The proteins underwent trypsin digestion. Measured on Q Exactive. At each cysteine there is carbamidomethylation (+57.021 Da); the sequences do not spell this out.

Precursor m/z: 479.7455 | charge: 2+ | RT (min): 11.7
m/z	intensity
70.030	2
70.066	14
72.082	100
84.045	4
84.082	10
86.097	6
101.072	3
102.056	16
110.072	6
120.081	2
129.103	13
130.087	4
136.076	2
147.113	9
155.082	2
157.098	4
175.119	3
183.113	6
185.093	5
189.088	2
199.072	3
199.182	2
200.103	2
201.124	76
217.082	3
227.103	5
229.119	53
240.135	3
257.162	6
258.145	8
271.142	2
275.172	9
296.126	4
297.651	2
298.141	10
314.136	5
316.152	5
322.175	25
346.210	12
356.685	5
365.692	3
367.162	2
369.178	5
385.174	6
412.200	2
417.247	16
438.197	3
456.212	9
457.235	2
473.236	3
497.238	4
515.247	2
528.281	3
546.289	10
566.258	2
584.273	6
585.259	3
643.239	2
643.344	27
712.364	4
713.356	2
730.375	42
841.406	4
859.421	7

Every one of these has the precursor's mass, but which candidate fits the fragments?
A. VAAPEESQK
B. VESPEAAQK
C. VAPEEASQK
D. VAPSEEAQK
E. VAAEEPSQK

B (VESPEAAQK). In terms of matched b and y ions, the counts are 3 for A, 12 for B, 3 for C, 4 for D and 3 for E.

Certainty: firm, 99%
Peak assignments: imm. P (70.066); imm. V (72.082); imm. E-H2O (84.045); imm. K-NH3 (84.082); imm. Q (101.072); imm. E (102.056); y1-H2O (129.103); y1-NH3 (130.087); y1 (147.113); SP-CO internal (157.098); SP internal (185.093); ES-CO internal (189.088); ES-H2O internal (199.072); AQ internal (200.103); a2 (201.124); ES internal (217.082); PE internal (227.103); b2 (229.119); y2-H2O (257.162); y2-NH3 (258.145); AAQ internal (271.142); y2 (275.172); ESP-H2O internal (296.126); b3-H2O (298.141); ESP internal (314.136); b3 (316.152); y6^2 (322.175); y3 (346.210); y7-H2O^2 (356.685); y7^2 (365.692); PEAA internal (369.178); SPEA internal (385.174); y4 (417.247); PEAAQ internal (497.238); y5-H2O (528.281); y5 (546.289); y6 (643.344); y7-H2O (712.364); y7-NH3 (713.356); y7 (730.375); y8-H2O (841.406); y8 (859.421)